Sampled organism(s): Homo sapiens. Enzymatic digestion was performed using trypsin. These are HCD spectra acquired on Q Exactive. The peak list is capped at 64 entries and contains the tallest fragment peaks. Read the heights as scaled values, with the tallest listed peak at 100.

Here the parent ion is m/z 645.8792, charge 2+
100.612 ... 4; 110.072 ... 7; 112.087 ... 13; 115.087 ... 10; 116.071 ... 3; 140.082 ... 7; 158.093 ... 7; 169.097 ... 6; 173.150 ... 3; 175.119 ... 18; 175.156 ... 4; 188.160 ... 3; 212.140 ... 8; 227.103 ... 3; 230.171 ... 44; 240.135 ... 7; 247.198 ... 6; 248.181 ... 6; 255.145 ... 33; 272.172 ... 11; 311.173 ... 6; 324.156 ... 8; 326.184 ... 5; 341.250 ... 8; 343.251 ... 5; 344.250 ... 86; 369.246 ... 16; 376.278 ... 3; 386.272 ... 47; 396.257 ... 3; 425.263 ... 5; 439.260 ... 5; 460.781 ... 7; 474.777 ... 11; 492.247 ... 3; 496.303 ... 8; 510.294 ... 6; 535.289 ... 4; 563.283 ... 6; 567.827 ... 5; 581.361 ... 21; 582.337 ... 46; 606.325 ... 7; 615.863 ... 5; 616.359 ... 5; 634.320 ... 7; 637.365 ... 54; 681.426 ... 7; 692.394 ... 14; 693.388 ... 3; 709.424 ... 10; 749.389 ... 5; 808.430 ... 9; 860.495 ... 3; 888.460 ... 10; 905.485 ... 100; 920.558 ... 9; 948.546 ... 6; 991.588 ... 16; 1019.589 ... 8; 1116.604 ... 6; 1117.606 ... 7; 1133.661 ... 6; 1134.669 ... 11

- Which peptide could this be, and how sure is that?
  * (+229.16)-RPPEPAAAPR - 99%

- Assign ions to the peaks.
  112.087 imm(R-NH3); 158.093 y1-NH3; 169.097 internal-PA; 175.119 y1; 227.103 internal-PE; 230.171 whole tag; 240.135 internal-PAA; 255.145 y2-NH3; 272.172 y2; 311.173 internal-PAAA; 324.156 internal-PPE; 326.184 y3-NH3; 386.272 b1; 439.260 b6++; 474.777 b7++; 492.247 internal-PPEPA; 510.294 b8++; 563.283 internal-PPEPAA; 582.337 y6; 637.365 precursor-NH3++; 681.426 a4; 692.394 b4-NH3; 709.424 b4; 808.430 y8; 888.460 y9-NH3; 905.485 y9; 920.558 a7; 948.546 b7; 991.588 a8; 1019.589 b8

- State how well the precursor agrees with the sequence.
  m/z calculated: 645.8776. Resulting error: +2.4 ppm.